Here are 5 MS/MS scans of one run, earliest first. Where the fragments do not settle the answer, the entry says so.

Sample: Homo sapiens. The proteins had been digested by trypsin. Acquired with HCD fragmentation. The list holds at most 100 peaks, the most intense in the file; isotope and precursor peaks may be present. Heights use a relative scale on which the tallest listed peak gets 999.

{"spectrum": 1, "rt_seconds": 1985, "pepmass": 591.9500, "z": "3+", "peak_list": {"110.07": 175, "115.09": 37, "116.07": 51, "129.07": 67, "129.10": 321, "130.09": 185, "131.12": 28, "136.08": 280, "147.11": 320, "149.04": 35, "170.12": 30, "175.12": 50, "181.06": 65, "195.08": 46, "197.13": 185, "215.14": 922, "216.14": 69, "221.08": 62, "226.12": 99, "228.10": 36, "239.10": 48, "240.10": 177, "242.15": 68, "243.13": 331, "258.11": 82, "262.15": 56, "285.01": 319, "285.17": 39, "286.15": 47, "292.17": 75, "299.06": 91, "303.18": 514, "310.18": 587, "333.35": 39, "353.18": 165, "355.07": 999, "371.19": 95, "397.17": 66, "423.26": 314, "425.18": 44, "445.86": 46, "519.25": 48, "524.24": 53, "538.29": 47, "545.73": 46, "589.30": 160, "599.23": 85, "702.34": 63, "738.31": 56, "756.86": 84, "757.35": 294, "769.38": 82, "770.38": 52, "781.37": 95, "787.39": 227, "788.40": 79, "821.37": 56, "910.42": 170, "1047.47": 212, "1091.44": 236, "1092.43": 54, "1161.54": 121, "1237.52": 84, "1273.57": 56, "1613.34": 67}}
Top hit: IEQLQN(deam)HENEDIYK
Conf.: possible
Close rivals: IEQLQ(deam)NHENEDIYK - possible; IEQLQNHENEDIYK selected as M+1 - unlikely
Protein: Importin subunit alpha-3 (KPNA4, O00629)
Fragment annotation (best match):
147.11  y1
310.18  y2
423.26  y3
538.29  y4
781.37  y6
910.42  y7
1047.47  y8
524.24  y8²⁺
243.13  b2
371.19  b3
129.10  y1-H2O
130.09  y1-NH3
292.17  y2-H2O
757.35  y12-H2O²⁺
353.18  b3-H2O
215.14  a2
240.10  internal EQ-H2O
242.15  internal QL
258.11  internal EQ
110.07  imm(H)
136.08  imm(Y)
216.14  a2 iso1

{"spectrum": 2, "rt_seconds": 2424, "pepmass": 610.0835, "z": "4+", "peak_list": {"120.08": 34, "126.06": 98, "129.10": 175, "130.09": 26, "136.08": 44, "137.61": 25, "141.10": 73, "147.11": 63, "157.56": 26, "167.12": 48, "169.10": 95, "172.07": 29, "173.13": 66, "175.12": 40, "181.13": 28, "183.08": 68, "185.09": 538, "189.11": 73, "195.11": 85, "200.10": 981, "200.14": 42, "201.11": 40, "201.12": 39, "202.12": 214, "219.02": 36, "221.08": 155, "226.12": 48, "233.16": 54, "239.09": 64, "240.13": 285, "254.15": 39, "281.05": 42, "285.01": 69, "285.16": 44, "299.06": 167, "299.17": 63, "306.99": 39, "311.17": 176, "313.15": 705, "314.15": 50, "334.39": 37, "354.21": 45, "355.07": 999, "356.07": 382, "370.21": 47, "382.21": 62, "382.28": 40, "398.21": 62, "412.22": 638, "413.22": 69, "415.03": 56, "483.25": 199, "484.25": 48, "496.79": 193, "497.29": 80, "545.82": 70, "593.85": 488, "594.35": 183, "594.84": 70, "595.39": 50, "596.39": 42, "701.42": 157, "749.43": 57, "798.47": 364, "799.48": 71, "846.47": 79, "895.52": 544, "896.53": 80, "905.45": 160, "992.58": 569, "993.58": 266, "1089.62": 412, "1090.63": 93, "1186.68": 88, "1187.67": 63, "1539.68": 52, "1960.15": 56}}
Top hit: (ac)-AAQVAPAAASSLGNPPPPPPSELKK
Conf.: probable
Calculated monoisotopic mass: 2436.3013 Da; Precursor error: +1.5 ppm; Matched intensity: 70%; Backbone bonds with an ion: 11 of 24; Protein: AT-rich interactive domain-containing protein 1A (ARID1A, O14497)
Fragment annotation:
147.11  y1
701.42  y6
798.47  y7
895.52  y8
992.58  y9
496.79  y9²⁺
1089.62  y10
1186.68  y11
593.85  y11²⁺
185.09  b2
313.15  b3
412.22  b4
483.25  b5
129.10  y1-H2O
130.09  y1-NH3
285.16  a3
141.10  internal AP-CO
167.12  internal PP-CO
169.10  internal AP
172.07  internal GN
173.13  internal SL-CO
195.11  internal PP
200.10  internal AQ
201.12  internal SL
240.13  internal APA
299.17  internal AQV
311.17  internal APAA
370.21  internal AQVA
382.21  internal LGNP
201.11  internal AQ iso1
314.15  b3 iso1
413.22  b4 iso1
497.29  y9²⁺ iso1
594.35  y11²⁺ iso1
594.84  y11²⁺ iso2
799.48  y7 iso1
896.53  y8 iso1
993.58  y9 iso1
1090.63  y10 iso1
1187.67  y11 iso1

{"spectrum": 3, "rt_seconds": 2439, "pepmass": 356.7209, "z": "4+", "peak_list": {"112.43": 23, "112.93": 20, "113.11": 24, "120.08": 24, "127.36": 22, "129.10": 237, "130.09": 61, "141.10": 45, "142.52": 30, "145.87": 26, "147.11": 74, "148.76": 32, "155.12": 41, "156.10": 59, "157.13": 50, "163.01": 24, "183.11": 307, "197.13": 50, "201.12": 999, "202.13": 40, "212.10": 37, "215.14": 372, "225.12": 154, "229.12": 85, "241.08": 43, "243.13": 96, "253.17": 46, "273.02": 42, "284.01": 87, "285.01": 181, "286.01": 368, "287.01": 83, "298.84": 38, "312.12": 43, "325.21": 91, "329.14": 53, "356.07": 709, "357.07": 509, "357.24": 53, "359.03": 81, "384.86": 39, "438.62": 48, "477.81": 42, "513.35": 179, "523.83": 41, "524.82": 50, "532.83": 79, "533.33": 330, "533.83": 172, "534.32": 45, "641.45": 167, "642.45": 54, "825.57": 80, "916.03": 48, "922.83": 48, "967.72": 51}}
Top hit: LDIQEALKRPIK
Conf.: confident
Calculated monoisotopic mass: 1422.8558 Da; Precursor error: -0.9 ppm; Matched intensity: 39%; Backbone bonds with an ion: 6 of 11; Protein: SWI/SNF-related matrix-associated actin-dependent regulator of chromatin subfamily D member 1 (SMARCD1, Q96GM5)
Fragment annotation:
147.11  y1
513.35  y4
641.45  y5
825.57  y7
477.81  y8²⁺
229.12  b2
129.10  y1-H2O
130.09  y1-NH3
532.83  y9-H2O²⁺
533.33  y9-NH3²⁺
201.12  a2
329.14  internal QEA
202.13  a2 iso1
533.83  y9-NH3²⁺ iso1
642.45  y5 iso1

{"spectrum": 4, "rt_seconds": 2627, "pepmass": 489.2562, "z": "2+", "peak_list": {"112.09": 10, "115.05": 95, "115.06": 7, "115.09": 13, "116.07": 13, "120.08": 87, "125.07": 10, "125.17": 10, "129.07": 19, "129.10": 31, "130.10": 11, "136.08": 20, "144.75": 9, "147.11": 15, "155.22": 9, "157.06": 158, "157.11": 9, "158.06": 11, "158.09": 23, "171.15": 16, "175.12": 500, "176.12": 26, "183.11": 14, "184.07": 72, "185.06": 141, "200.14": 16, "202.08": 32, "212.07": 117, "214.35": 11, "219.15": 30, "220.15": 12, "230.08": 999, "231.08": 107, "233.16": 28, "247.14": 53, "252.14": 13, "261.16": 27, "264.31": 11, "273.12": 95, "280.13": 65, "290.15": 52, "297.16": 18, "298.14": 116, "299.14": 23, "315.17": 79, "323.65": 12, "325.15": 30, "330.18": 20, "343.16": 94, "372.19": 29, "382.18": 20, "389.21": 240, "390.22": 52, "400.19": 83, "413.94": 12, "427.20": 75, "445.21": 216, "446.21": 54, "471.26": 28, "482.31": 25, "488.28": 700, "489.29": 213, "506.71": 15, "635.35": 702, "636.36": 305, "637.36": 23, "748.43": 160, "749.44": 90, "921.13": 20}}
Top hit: NN(deam)LFVVDR
Conf.: likely
Close rivals: N(deam)NLFVVDR - unlikely
Protein: AT-rich interactive domain-containing protein 1B (ARID1B, Q8NFD5)
Fragment annotation (best match):
175.12  y1
290.15  y2
389.21  y3
635.35  y5
748.43  y6
230.08  b2
343.16  b3
157.11  y1-H2O
158.09  y1-NH3
273.12  y2-NH3
372.19  y3-NH3
471.26  y4-NH3
212.07  b2-H2O
325.15  b3-H2O
202.08  a2
315.17  a3
219.15  internal FV-CO
233.16  internal LF-CO
247.14  internal FV
261.16  internal LF
112.09  imm(R-NH3)
120.08  imm(F)
176.12  y1 iso1
231.08  b2 iso1
390.22  y3 iso1
636.36  y5 iso1
637.36  y5 iso2
749.44  y6 iso1

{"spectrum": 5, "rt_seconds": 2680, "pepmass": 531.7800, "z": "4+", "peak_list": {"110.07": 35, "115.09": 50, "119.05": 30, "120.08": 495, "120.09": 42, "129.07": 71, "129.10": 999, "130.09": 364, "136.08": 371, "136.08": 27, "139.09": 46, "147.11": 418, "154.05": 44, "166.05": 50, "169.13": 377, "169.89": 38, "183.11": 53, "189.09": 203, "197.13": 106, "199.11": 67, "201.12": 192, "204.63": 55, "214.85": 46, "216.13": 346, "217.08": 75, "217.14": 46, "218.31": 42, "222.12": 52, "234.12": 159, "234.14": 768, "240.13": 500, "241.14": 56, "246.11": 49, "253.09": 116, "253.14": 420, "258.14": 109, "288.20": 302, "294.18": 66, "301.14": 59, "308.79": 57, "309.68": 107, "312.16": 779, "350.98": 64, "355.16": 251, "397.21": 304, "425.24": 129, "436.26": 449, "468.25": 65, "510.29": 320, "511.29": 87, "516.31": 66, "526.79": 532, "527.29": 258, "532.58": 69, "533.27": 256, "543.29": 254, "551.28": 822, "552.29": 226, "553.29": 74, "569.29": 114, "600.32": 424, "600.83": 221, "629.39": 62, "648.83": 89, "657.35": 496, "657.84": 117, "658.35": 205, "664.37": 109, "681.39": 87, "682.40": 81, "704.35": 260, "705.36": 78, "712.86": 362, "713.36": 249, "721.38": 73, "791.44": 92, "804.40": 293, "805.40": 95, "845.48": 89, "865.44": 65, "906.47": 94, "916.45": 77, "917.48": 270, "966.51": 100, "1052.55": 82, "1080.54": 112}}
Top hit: EKPVDLQ(deam)NFGLRTDIYSK
Conf.: probable
Close rivals: EKPVDLQN(deam)FGLRTDIYSK - unlikely
Calculated monoisotopic mass: 2123.0899 Da; Precursor error: +0.5 ppm; Matched intensity: 68%; Backbone bonds with an ion: 9 of 17; Protein: SWI/SNF complex subunit SMARCC1 (SMARCC1, Q92922)
Fragment annotation (best match):
147.11  y1
234.14  y2
397.21  y3
199.11  y3²⁺
510.29  y4
526.79  y9²⁺
600.32  y10²⁺
657.35  y11²⁺
258.14  b2
569.29  b5
129.10  y1-H2O
130.09  y1-NH3
216.13  y2-H2O
865.44  y7-NH3
648.83  y11-NH3²⁺
712.86  y12-H2O²⁺
240.13  b2-H2O
436.26  b4-H2O
551.28  b5-H2O
664.37  b6-H2O
169.13  internal PV-CO
189.09  internal TD-CO
197.13  internal PV
217.08  internal TD
312.16  internal PVD
425.24  internal PVDL
120.08  imm(F)
136.08  imm(Y)
217.14  y2-H2O iso1
241.14  b2-H2O iso1
511.29  y4 iso1
527.29  y9²⁺ iso1
552.29  b5-H2O iso1
553.29  b5-H2O iso2
600.83  y10²⁺ iso1
657.84  y11²⁺ iso1
713.36  y12-H2O²⁺ iso1